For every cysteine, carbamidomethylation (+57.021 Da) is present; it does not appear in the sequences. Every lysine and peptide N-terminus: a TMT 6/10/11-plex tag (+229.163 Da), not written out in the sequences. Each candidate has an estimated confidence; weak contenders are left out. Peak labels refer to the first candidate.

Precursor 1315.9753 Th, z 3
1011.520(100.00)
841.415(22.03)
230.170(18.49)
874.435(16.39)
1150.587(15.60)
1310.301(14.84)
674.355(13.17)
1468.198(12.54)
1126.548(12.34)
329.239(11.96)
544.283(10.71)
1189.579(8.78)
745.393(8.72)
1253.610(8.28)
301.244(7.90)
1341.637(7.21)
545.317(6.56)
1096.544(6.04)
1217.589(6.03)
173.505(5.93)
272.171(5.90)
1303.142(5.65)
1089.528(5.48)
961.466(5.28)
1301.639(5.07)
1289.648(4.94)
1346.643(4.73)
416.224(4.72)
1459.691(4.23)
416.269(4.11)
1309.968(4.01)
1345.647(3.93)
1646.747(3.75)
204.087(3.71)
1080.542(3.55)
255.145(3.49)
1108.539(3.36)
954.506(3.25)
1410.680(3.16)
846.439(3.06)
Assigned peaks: 272.17 y2, 416.22 y4, 544.28 y5, 841.42 y8, 954.51 y9, 1011.52 y10, 1126.55 y11, 1341.64 y13, 1150.59 y20^2, 329.24 b1, 416.27 b2, 545.32 b3, 674.36 b4, 745.39 b5, 874.44 b6, 961.47 b7, 1089.53 b8, 1217.59 b9, 1345.65 b10, 1646.75 b12, 1096.54 b15^2, 1189.58 b17^2, 1253.61 b18^2, 1303.14 b19^2, 1410.68 b21^2, 1468.20 b22^2, 255.15 y2-NH3, 1108.54 y11-H2O, 1459.69 b22-NH3^2, 301.24 a1, 846.44 a6, 1309.97 parent-H2O^3, 1310.30 parent-NH3^3, 230.17 cleaved tag, 1346.64 b10 13C
Peptide: VSEEAESQQQWDTSKGEQVSQN[Deamidated]GLPAEQGSPR
Estimated confidence: 99%
Formula: C159[13C]8H263N45[15N]2O63
Theoretical neutral mass: 3944.9030 Da
Intensity explained: 94%
Cleavages seen: 22 of 31
From protein: Spectrin beta chain, non-erythrocytic 1 (SPTBN1, Q01082)
Location: 2109-2140
Neutral mass: 3944.904 Da

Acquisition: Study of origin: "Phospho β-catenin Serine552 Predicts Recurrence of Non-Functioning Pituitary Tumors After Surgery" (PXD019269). Species of origin: Homo sapiens. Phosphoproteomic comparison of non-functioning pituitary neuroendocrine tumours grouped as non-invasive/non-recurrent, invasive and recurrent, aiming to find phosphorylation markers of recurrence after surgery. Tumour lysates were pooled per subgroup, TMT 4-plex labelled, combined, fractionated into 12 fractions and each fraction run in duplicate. Enzyme: trypsin. Fragmentation by HCD; spectra measured on LTQ Orbitrap.